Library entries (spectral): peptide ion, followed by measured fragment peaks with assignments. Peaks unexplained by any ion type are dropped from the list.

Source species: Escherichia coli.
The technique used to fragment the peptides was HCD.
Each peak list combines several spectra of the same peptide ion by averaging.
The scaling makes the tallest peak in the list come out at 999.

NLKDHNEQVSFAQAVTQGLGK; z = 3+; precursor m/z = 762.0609
(101.071; 241) imm. Q
(110.072; 999) imm. H
(120.081; 398) imm. F
(129.102; 660) y1-H2O
(130.086; 139) y1-NH3
(147.113; 363) y1
(200.139; 769) a2
(204.134; 310) y2
(374.240; 302) y4
(426.203; 196) b7(2+)
(442.257; 147) y9-H2O(2+)
(481.719; 154) b8-NH3(2+)
(490.232; 463) b8(2+)
(502.297; 167) y5
(539.766; 199) b9(2+)
(574.278; 231) b10-H2O(2+)
(583.283; 262) b10(2+)
(603.346; 713) y6
(692.333; 175) b12(2+)
(702.415; 639) y7
(756.363; 179) b13(2+)
(773.451; 859) y8
(851.399; 255) b7
(884.482; 297) y9-NH3
(901.513; 541) y9
(972.547; 593) y10
(979.454; 197) b8
(1078.529; 196) b9
(1119.619; 260) y11
(1206.652; 465) y12
Confidence in the match: secure

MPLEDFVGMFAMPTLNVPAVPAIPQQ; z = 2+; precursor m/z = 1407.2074
(198.125; 46) internal PQ-CO
(226.120; 447) internal PQ
(257.126; 54) y2-H2O
(258.110; 54) y2-NH3
(275.137; 45) y2
(340.190; 35) internal PLE
(342.186; 15) b3
(354.180; 17) y3-H2O
(355.163; 97) y3-NH3
(372.191; 999) y3
(426.238; 52) internal PTLN
(436.259; 34) internal PAVPA
(455.215; 49) internal PLED
(485.276; 54) y4
(507.297; 28) internal PAIPQ
(586.258; 18) b5
(602.286; 28) internal PLEDF
(653.367; 238) y6
(701.355; 45) internal PLEDFV
(733.327; 20) b6
(752.438; 20) y7
(804.397; 15) a7
(832.395; 44) b7
(871.412; 19) b8-H2O
(889.416; 43) b8
(920.528; 62) y9
(1020.452; 33) b9
(1167.527; 27) b10
(1220.564; 22) b11-H2O
(1351.607; 17) b12-H2O
(1369.610; 78) b12
Confidence in the match: secure